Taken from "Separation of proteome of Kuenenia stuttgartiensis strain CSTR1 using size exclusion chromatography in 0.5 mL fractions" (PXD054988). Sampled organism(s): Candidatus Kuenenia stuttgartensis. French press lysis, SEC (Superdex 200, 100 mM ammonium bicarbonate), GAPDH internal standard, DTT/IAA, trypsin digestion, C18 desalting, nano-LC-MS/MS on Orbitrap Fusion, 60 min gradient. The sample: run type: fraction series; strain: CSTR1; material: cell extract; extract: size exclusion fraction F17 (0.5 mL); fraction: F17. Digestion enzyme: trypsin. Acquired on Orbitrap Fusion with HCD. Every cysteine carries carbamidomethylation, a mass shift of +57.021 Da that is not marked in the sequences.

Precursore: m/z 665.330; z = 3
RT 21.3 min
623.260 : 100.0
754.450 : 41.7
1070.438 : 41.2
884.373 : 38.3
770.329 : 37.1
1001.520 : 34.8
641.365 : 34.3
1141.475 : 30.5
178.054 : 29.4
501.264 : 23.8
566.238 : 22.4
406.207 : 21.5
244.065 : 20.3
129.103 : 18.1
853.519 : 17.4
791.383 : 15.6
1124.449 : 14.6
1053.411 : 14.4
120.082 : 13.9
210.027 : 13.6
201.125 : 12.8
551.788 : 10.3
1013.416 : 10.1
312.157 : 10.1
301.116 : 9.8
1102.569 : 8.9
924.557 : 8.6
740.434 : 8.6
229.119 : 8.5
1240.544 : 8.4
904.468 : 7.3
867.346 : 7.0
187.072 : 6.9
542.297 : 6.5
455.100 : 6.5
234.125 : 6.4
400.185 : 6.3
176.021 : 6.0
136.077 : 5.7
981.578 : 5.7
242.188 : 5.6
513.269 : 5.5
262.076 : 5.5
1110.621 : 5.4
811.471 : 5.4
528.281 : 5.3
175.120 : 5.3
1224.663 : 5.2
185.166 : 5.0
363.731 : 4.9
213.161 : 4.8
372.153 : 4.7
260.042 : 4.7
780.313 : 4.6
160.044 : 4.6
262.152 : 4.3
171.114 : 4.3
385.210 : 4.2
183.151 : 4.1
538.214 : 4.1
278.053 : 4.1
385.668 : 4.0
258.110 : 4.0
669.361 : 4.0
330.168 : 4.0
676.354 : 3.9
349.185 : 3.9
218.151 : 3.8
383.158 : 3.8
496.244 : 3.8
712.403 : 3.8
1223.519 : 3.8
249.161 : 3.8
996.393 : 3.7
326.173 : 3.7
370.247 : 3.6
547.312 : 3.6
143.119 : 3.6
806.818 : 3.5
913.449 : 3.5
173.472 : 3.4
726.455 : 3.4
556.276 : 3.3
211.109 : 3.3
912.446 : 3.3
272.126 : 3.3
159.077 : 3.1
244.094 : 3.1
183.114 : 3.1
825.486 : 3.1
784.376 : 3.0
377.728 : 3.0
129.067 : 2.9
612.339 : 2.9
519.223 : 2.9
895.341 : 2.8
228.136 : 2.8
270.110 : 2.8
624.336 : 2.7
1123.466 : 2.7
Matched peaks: y1 175.120; y2 262.152; y3 349.185; y4 406.207; y5 566.238; y6 623.260; y7 770.329; y7^2 385.668; y8 884.373; y9 1013.416; y10 1070.438; y11 1141.475; y12 1240.544; b2 242.188; b3 370.247; b5 542.297; b6 641.365; b7 754.450; b7^2 377.728; b8 853.519; b9 924.557; b10 981.578; b11 1110.621; b12 1224.663; y8-NH3 867.346; y9-NH3 996.393; y10-NH3 1053.411; y11-H2O 1123.466; y11-NH3 1124.449; y12-NH3 1223.519; b6-NH3 624.336; a7 726.455; int. AG 129.067; int. VA-CO 143.119; int. GE-CO 159.077; int. VA 171.114; int. VI-CO 185.166; int. GE 187.072; int. VI 213.161; int. VAG 228.136; int. EN 244.094; int. AGE 258.110; int. GDV 272.126; int. QGD 301.116; int. AGEN 372.153; int. GDVI 385.210; int. QGDV 400.185; F immonium 120.082
Call: IKQGDVIVAGENFGCGSSR
Confidence in the match: confident
Calculated mass: 1992.9687 Da
Cleavages seen: 16 of 18
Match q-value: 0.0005
Species: Kuenenia stuttgartiensis
Neutral mass: 1992.968 Da
Order not fixed by the main ion series: I1-K2, G4-D5